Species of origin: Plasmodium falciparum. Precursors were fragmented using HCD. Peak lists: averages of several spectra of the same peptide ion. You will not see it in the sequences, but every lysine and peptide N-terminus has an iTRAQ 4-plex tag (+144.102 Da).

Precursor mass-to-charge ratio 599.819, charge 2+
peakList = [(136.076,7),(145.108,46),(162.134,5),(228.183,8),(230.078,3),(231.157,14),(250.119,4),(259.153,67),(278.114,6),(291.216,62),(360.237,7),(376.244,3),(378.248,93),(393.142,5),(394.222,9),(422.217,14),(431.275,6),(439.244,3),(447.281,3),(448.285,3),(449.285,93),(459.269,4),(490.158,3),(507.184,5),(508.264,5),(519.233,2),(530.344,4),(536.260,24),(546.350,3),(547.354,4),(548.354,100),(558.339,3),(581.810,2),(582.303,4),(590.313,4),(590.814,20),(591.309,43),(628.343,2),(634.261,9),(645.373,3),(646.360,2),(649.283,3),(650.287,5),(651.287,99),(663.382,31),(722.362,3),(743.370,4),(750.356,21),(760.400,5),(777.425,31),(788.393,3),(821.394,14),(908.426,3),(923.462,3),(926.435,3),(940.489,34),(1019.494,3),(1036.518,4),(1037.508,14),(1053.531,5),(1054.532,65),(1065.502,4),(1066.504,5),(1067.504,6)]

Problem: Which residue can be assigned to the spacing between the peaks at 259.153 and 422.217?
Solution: The match is tyrosine (Y): gap 163.064, residue mass 163.063.

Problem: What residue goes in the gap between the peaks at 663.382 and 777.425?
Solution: The match is asparagine (N): gap 114.043, residue mass 114.043.

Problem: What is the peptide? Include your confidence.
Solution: NYNDVASK [confident, 99%]

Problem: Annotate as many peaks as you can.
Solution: [(291.216, "y1"), (378.248, "y2"), (449.285, "y3"), (548.354, "y4"), (663.382, "y5"), (777.425, "y6"), (940.489, "y7"), (259.153, "b1"), (422.217, "b2"), (536.260, "b3"), (651.287, "b4"), (750.356, "b5"), (821.394, "b6"), (908.426, "b7"), (360.237, "y2-H2O"), (431.275, "y3-H2O"), (530.344, "y4-H2O"), (645.373, "y5-H2O"), (646.360, "y5-NH3"), (760.400, "y6-NH3"), (923.462, "y7-NH3"), (519.233, "b3-NH3"), (634.261, "b4-NH3"), (231.157, "a1"), (394.222, "a2"), (508.264, "a3"), (722.362, "a5"), (590.814, "precursor-H2O 2+"), (591.309, "precursor-NH3 2+"), (230.078, "int ND"), (250.119, "int YN-CO"), (278.114, "int YN"), (393.142, "int YND"), (136.076, "Y immonium"), (145.108, "cleaved tag")]

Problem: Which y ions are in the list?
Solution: y1, y2, y3, y4, y5, y6 and y7.

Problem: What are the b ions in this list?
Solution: b1, b2, b3, b4, b5, b6 and b7.